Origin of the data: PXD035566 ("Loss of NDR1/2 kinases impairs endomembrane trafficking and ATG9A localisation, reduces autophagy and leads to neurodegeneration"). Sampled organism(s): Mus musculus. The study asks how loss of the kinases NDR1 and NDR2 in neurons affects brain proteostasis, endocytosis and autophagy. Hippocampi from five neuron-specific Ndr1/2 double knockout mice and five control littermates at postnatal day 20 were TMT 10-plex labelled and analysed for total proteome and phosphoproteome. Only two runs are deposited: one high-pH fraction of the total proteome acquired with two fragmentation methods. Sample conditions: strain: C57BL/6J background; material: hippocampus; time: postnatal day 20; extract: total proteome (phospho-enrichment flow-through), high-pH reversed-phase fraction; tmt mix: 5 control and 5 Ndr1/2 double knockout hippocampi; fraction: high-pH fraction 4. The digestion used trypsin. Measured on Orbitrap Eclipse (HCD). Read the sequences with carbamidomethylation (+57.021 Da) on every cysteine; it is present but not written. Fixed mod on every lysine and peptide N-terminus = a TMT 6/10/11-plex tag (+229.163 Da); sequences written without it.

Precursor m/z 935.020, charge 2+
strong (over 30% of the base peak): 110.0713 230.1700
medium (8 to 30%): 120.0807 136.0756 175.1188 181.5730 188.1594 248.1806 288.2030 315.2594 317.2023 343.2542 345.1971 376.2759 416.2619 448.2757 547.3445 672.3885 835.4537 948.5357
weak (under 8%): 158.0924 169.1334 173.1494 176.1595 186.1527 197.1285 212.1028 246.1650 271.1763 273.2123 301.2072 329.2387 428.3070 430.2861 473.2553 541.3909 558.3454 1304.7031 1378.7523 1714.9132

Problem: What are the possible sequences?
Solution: SLQNYLLYEEVLR
How sure: 99%

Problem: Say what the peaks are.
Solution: imm. Y at 136.08 | y1-NH3 at 158.09 | y1 at 175.12 | tag ion at 230.17 | y2-NH3 at 271.18 | y2 at 288.20 | b1 at 317.20 | b2 at 430.29 | b3 at 558.35 | b4 at 672.39 | b5 at 835.45 | b6 at 948.54